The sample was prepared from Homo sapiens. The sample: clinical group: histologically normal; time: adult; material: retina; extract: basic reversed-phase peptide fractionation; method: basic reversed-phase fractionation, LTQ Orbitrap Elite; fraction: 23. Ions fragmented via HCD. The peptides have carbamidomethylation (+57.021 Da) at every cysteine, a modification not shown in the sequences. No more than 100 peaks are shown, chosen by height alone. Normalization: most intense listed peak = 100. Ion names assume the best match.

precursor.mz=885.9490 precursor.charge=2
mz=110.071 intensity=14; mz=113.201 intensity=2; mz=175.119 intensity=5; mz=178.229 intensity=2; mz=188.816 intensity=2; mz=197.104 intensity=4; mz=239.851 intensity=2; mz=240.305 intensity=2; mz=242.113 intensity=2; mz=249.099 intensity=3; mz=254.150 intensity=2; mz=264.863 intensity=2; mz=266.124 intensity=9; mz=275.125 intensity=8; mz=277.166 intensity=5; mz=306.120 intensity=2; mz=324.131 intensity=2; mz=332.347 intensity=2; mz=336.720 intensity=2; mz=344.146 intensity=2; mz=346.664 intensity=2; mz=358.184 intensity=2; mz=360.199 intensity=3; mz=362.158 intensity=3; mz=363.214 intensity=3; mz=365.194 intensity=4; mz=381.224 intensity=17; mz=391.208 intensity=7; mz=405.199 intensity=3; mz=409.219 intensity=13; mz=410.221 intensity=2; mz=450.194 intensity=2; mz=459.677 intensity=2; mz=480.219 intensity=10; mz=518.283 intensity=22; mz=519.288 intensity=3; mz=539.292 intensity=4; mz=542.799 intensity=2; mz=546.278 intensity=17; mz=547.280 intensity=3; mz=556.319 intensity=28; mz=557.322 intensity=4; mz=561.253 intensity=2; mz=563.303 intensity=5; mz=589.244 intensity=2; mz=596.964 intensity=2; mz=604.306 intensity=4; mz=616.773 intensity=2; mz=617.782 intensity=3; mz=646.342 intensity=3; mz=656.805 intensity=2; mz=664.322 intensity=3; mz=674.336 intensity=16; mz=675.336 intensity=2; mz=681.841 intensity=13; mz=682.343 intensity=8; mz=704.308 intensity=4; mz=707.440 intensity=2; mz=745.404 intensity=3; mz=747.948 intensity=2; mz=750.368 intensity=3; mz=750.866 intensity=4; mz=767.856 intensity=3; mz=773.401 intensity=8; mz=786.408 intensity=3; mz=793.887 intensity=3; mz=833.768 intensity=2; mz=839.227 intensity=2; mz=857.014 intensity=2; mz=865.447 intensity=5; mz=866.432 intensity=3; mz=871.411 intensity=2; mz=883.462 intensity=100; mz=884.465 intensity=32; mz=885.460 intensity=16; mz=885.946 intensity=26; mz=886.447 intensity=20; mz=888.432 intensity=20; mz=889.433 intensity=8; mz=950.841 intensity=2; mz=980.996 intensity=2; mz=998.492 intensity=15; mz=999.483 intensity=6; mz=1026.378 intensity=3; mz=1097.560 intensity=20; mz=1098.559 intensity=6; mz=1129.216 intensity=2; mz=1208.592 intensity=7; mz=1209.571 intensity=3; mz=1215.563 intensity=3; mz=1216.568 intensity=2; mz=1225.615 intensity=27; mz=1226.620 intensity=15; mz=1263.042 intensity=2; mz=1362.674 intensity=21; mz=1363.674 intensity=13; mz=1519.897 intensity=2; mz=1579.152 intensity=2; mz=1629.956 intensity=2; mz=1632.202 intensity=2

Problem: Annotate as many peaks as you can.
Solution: 175.119 = y1; 360.199 = y4; 556.319 = y6; 786.408 = y8; 883.462 = y9; 998.492 = y10; 1097.560 = y11; 1225.615 = y12; 1362.674 = y13; 681.841 = y13^2+; 750.368 = y14^2+; 793.887 = y15^2+; 409.219 = b4; 546.278 = b5; 674.336 = b6; 773.401 = b7; 888.432 = b8; 1215.563 = b11; 539.292 = y6-NH3; 865.447 = y9-H2O; 866.432 = y9-NH3; 1208.592 = y12-NH3; 604.306 = y12-H2O^2+; 254.150 = b3-H2O; 391.208 = b4-H2O; 871.411 = b8-NH3; 381.224 = a4; 518.283 = a5; 646.342 = a6; 745.404 = a7; 885.946 = p^2+; 266.124 = internal HQ; 275.125 = internal HH; 344.146 = internal SHH-H2O; 362.158 = internal SHH; 365.194 = internal HQV; 480.219 = internal HQVD; 110.071 = immonium H; 410.221 = b4 isotope; 519.288 = a5 isotope; 547.280 = b5 isotope; 557.322 = y6 isotope; 675.336 = b6 isotope; 682.343 = y13^2+ isotope; 750.866 = y14^2+ isotope; 884.465 = y9 isotope; 886.447 = p^2+ isotope; 889.433 = b8 isotope; 1098.559 = y11 isotope; 1216.568 = b11 isotope; 1226.620 = y12 isotope; 1363.674 = y13 isotope

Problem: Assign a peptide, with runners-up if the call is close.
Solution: IASHHQVDPTEPVGGAR (0.99)